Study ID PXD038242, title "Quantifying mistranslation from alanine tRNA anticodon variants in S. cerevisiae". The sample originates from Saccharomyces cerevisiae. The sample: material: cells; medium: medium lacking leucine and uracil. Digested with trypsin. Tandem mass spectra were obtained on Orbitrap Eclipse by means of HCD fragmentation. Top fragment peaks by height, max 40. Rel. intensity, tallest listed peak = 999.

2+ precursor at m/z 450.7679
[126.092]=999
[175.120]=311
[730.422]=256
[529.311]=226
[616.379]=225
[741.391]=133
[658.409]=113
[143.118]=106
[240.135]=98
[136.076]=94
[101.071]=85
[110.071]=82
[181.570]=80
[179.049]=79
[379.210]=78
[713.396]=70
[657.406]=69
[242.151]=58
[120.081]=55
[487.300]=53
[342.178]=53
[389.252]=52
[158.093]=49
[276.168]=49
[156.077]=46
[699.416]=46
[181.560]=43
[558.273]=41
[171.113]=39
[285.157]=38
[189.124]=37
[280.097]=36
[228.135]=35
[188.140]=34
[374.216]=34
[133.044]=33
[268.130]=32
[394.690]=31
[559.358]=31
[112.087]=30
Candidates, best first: {"K(ac)NGK(ac)LTR": "fairly high"}
Error: +2.6 ppm
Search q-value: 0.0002
Assignments: 112.087 -> imm R-NH3; 126.092 -> imm K(ac)-NH3; 143.118 -> a1; 158.093 -> y1-NH3; 175.120 -> y1; 268.130 -> b2-NH3; 276.168 -> y2; 285.157 -> b2; 342.178 -> b3; 389.252 -> y3; 559.358 -> y4; 616.379 -> y5; 713.396 -> y6-NH3; 730.422 -> y6